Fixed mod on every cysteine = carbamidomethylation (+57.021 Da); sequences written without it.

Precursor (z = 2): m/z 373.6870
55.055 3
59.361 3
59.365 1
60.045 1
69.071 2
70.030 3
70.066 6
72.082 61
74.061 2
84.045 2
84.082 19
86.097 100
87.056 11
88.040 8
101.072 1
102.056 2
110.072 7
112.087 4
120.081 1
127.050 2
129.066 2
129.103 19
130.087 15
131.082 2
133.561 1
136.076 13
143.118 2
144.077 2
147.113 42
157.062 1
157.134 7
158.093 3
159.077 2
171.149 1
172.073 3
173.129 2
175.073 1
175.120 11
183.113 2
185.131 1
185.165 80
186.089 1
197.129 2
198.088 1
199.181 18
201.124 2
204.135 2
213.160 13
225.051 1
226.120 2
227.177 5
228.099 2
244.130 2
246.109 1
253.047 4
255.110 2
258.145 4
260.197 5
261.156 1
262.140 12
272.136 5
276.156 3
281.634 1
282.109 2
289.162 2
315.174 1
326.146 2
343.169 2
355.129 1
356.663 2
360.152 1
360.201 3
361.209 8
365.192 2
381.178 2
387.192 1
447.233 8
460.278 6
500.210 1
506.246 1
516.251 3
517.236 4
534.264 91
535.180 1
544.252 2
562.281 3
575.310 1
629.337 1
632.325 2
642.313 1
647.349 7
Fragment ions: 147.113 = y1, 262.140 = y2, 361.209 = y3, 460.278 = y4, 575.310 = y5, 632.325 = y6, 172.073 = b2, 129.103 = y1-H2O, 130.087 = y1-NH3, 244.130 = y2-H2O, 87.056 = a1, 144.077 = a2, 72.082 = imm V, 84.082 = imm K-NH3, 88.040 = imm D
Suggested sequence: NGDVVDK
Estimated confidence: high, 99%
Other candidates: n/a
Formula: C30H51N9O13; Calculated monoisotopic mass: 745.3606 Da; Explained intensity: 30%; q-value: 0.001; Precursor neutral mass: 745.359 Da; Order not fixed by the main ion series: none

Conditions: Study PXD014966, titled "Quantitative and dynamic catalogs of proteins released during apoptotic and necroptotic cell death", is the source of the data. Organism: Homo sapiens. Recorded for this sample: time: 3 h; method: label-free. Protein cleavage by trypsin. Fragmentation used: HCD.